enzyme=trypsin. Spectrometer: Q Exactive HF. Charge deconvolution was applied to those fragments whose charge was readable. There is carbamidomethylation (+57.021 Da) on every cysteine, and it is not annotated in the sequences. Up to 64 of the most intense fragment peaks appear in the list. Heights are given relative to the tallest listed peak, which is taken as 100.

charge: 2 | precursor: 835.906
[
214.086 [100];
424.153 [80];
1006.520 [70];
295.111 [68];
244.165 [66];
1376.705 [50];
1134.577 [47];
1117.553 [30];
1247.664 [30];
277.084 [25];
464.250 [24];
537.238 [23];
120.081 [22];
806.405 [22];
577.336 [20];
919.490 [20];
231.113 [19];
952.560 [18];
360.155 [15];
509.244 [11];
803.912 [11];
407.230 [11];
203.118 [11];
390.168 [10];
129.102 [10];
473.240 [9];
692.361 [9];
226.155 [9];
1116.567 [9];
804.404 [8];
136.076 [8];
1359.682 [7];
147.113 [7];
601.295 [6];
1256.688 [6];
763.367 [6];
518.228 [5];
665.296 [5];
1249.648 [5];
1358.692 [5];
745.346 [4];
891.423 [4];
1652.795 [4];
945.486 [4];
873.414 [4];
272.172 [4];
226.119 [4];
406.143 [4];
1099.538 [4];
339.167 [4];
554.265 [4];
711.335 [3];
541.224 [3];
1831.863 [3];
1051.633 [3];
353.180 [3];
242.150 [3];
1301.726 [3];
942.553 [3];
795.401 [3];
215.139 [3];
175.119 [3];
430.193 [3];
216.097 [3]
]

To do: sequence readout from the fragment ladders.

The neutral mass calculated from the precursor m/z 835.906 and charge 2+ is 1669.797 Da.

Starting from water plus a proton (19.018), the y series reads from the C-terminus:
y1 147.113: +128.095 = K
y2 244.165: +97.052 = P
y3 407.230: +163.065 = Y
y4 464.250: +57.020 = G
y5 577.336: +113.086 = L/I
y6 692.361: +115.025 = D
y7 806.405: +114.044 = N
y8 919.490: +113.085 = L/I
y9 1006.520: +87.030 = S
y10 1134.577: +128.057 = Q
y11 1247.664: +113.087 = L/I
y12 1376.705: +129.041 = E
MH+ minus the last y ion: 294.10 = a gap consistent with F + M(+15.99), or M + Y

b series from the N-terminal end, starting value H+ (1.007):
b2 295.111: +294.104 = a gap consistent with F + M(+15.99), or M + Y
b3 424.153: +129.042 = E
b4 537.238: +113.085 = L/I
b5 665.296: +128.058 = Q

Putting the steps together: <294.104>ELQSLNDLGYPK. This is not a full sequence. Each L may be isoleucine.

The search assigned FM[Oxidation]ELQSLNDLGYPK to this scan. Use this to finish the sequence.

Gap 294.104 -> FM[Oxidation] (294.104)
The whole peptide comes to 1669.802 Da, against 1669.797 measured.

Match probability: 99%
Peaks accounted for: 120.081 -> immonium F, 129.102 -> y1-H2O, 136.076 -> immonium Y, 147.113 -> y1, 216.097 -> QS internal, 226.155 -> y2-H2O, 231.113 -> b2-CH4SO, 242.150 -> LQ internal, 244.165 -> y2, 277.084 -> M[Oxidation]E internal, 295.111 -> b2, 360.155 -> b3-CH4SO, 390.168 -> M[Oxidation]EL internal, 406.143 -> b3-H2O, 407.230 -> y3, 424.153 -> b3, 430.193 -> SLND internal, 464.250 -> y4, 473.240 -> b4-CH4SO, 509.244 -> a4, 518.228 -> M[Oxidation]ELQ internal, 537.238 -> b4, 577.336 -> y5, 601.295 -> b5-CH4SO, 665.296 -> b5, 692.361 -> y6, 803.912 -> p-CH4SO++, 806.405 -> y7, 919.490 -> y8, 1006.520 -> y9, 1116.567 -> y10-H2O, 1117.553 -> y10-NH3, 1134.577 -> y10, 1247.664 -> y11, 1358.692 -> y12-H2O, 1359.682 -> y12-NH3, 1376.705 -> y12